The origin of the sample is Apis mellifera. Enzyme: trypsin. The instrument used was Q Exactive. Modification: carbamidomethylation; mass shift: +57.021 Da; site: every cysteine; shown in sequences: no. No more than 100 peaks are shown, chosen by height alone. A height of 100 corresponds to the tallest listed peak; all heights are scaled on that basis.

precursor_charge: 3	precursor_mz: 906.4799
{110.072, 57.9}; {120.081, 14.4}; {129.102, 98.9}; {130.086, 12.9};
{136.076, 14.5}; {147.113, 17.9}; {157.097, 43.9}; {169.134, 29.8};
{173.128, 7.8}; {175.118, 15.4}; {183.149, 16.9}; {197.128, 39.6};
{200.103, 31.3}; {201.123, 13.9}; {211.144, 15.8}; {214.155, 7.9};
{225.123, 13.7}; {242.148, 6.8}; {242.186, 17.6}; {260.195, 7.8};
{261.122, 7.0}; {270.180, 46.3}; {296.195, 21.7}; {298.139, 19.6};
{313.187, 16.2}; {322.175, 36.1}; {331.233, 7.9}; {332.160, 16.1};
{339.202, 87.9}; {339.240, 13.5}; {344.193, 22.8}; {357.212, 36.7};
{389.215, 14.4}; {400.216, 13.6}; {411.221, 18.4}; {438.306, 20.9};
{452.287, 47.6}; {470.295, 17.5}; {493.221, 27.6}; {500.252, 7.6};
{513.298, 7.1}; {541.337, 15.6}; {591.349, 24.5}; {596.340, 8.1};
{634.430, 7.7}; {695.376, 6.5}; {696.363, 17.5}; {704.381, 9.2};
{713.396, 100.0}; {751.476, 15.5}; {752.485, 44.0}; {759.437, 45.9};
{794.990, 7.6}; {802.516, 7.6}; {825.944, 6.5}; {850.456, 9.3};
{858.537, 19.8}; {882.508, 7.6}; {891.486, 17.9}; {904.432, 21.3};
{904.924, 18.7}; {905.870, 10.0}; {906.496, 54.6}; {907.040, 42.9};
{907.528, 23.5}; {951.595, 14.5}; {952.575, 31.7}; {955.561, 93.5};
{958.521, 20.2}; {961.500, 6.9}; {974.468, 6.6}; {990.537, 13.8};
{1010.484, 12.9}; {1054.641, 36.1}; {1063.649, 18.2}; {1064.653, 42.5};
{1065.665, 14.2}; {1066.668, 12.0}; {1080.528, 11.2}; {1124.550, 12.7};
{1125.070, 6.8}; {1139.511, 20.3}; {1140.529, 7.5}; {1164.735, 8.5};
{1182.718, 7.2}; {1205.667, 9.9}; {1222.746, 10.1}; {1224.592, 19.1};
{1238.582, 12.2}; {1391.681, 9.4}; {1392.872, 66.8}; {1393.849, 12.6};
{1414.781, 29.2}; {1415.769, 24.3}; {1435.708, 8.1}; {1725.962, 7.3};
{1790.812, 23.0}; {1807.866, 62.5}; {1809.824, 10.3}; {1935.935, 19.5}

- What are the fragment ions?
  y1 (147.113) | y3 (389.215) | y6 (713.396) | y7 (850.456) | y8 (1010.484) | y9 (1139.511) | y10 (1238.582) | y15 (1807.866) | y15++ (904.432) | y16 (1935.935) | y19++ (1124.550) | b1 (157.097) | b2 (270.180) | b3 (357.212) | b4 (470.295) | b5 (541.337) | y1-NH3 (130.086) | y6-NH3 (696.363) | y15-NH3 (1790.812) | y18-NH3++ (1080.528) | b3-H2O (339.202) | b4-H2O (452.287) | a1 (129.102) | a2 (242.186) | int IAQ (313.187) | int IKP (339.240) | int SIAQ (400.216) | int IKPV (438.306) | imm(H) (110.072)

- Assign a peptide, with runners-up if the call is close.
  [Carbamyl]-ILSIAQIKPVMNQVECHPNLNQK - very likely